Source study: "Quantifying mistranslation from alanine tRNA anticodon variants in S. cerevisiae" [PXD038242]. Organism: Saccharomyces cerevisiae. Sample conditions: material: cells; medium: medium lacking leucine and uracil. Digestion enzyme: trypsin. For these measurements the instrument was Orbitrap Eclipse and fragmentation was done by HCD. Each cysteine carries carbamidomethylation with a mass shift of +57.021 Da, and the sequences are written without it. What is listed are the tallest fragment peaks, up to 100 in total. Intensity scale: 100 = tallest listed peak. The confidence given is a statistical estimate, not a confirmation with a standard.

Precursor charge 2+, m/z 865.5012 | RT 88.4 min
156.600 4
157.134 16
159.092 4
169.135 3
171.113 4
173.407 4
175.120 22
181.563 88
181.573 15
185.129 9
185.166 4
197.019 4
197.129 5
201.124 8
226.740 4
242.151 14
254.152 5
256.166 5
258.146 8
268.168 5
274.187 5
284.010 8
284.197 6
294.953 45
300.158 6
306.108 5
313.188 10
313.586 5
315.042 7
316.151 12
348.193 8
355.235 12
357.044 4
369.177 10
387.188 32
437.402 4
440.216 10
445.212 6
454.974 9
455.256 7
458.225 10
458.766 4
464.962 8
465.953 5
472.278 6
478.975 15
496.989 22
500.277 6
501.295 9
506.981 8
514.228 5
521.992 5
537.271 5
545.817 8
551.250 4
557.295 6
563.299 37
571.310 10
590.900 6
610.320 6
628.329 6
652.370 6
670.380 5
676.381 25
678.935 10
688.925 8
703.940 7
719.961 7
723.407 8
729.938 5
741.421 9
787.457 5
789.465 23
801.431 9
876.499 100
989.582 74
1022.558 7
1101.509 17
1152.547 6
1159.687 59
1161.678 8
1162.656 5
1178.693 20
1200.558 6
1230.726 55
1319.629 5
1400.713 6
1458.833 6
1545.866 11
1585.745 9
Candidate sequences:
  AISDLAK[+42.0106]LSLISK[+42.0106]MR 90%
Mods: acetylation on K7 and acetylation on K13
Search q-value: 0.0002
Protein match: Serine/threonine-protein kinase RIO2 (RIO2, P40160)
Residues: 52-66
Taxon: Saccharomyces cerevisiae
Order taken from the database: A1-I2, S12-M14
Interpreted peaks: 157.13 a2; 175.12 y1; 185.13 b2; 201.12 internal-IS; 242.15 internal-AK[+42.0106]; 254.15 b3-H2O; 258.15 internal-SK[+42.0106]; 284.20 internal-K[+42.0106]L; 300.16 internal-DLA; 316.15 internal-ISD; 355.24 internal-LAK[+42.0106]; 369.18 b4-H2O; 387.19 b4; 472.28 a5; 500.28 b5; 563.30 y4; 571.31 b6; 676.38 y5; 723.41 b7-H2O; 741.42 b7; 789.47 y6; 876.50 y7; 989.58 y8; 1159.69 y9; 1230.73 y10; 1458.83 y12; 1545.87 y13